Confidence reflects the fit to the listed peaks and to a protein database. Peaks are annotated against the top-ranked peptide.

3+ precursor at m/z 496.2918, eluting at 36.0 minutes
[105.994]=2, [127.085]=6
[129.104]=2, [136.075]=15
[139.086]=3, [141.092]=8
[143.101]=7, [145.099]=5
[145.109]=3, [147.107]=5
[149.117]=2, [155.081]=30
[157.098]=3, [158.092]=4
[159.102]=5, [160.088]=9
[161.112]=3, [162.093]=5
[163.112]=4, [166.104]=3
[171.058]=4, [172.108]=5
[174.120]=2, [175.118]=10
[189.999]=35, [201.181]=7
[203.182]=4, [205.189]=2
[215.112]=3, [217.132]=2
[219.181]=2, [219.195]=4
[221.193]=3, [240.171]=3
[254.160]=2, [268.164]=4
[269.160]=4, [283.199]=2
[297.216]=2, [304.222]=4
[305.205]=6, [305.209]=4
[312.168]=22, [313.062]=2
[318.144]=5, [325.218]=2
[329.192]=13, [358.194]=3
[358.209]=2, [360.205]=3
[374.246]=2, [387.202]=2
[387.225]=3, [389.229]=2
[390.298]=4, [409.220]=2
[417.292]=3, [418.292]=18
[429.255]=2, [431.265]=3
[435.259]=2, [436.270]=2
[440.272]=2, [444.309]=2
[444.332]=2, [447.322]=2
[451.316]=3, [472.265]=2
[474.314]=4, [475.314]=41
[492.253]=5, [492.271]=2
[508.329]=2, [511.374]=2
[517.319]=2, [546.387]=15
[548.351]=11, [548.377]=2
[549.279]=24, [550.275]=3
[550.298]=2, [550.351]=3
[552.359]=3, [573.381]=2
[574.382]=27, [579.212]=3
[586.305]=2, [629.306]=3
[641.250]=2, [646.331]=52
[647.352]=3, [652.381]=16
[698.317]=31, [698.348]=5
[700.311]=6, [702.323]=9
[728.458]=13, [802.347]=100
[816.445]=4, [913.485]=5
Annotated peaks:
- imm Y, 136.075
- y1-NH3, 158.092
- y1, 175.118
- y2-NH3, 215.112
- PGL internal, 268.164
- tag ion, 305.209
- y3-NH3, 312.168
- PGY internal, 318.144
- y3, 329.192
- a1, 390.298
- b1, 418.292
- a2, 447.322
- b2, 475.314
- y4, 492.253
- a3, 546.387
- y5, 549.279
- b3, 574.382
- y6-NH3, 629.306
- y6, 646.331
- b5, 728.458
- y8, 816.445
- y9, 913.485
Top candidate: [+304.2054]-LGVPGLPGYPGR, near certain
Mods: an iTRAQ 8-plex tag on the N-terminus; Formula: C62[13C]7H111N18[15N]O17; Theoretical neutral mass: 1485.8611 Da; Error: -5.0 ppm; Cleavages seen: 10 of 11; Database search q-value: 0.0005; Precursor neutral mass: 1485.854 Da; Order taken from the database: P10-G11

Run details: Species: Mus musculus. The sample: material: cultured fibroblast cells; time: 24 h treatment; medium: DMEM with 10% fetal bovine serum; mixed in run: normal NIH-3T3 and Ras-transformed NIH-3T3 cells treated with vehicle (DMSO), geldanamycin, PU-H71 or pochoxime A. Proteolysis was carried out with trypsin. These spectra were measured on TripleTOF 5600.